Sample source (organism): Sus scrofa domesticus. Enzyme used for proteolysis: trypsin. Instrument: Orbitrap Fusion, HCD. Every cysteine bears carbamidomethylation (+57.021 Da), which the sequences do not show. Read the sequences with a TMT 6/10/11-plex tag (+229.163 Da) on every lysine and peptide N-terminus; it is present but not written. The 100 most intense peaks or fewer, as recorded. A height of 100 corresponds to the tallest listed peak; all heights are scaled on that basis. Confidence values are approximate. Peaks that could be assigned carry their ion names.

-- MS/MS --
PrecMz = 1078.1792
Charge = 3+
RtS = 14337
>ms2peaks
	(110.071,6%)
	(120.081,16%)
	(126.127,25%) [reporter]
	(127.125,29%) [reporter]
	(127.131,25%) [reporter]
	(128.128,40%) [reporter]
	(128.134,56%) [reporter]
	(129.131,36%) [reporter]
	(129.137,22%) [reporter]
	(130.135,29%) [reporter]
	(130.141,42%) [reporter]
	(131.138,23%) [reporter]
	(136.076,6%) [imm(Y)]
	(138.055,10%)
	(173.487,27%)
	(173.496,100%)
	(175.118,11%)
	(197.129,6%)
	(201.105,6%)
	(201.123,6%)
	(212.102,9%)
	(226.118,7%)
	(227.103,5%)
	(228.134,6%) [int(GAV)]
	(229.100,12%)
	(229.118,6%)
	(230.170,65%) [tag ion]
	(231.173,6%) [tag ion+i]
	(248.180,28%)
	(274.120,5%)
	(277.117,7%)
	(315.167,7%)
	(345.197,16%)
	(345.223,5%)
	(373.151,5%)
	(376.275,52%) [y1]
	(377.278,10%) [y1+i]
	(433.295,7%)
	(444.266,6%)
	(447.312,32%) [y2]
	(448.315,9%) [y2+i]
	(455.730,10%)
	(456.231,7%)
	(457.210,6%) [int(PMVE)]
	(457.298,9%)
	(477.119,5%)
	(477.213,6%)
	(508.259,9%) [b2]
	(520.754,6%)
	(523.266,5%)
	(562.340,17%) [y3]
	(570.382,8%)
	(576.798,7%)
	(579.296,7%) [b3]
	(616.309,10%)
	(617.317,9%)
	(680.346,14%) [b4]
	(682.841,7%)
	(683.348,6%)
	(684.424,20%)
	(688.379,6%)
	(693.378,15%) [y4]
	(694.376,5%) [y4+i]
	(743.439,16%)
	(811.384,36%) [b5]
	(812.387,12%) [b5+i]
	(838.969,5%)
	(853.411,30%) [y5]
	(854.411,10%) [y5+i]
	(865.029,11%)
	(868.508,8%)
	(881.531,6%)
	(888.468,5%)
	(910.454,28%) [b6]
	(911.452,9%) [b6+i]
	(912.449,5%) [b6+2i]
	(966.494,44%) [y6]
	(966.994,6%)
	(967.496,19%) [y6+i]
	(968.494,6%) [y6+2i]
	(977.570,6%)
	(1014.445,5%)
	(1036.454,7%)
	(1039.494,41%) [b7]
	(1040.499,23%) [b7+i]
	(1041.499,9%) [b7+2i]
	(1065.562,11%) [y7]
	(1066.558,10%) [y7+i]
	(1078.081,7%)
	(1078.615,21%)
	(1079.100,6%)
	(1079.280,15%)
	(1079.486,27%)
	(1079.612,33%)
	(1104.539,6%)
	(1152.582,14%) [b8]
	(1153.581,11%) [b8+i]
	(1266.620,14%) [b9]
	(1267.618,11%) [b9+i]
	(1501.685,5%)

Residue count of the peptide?
Length: 25 residues.

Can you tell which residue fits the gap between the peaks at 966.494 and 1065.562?
A residue mass of 99.068, that of valine (V), matches the observed gap of 99.068.

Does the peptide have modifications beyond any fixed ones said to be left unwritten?
No modifications to list.

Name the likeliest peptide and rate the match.
YDATMVEINPMVEDSDGAVLCMDAK 0.98

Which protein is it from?
Succinate--CoA ligase [ADP-forming] subunit beta, mitochondrial (SUCLA2, O97580), residues 212 to 236.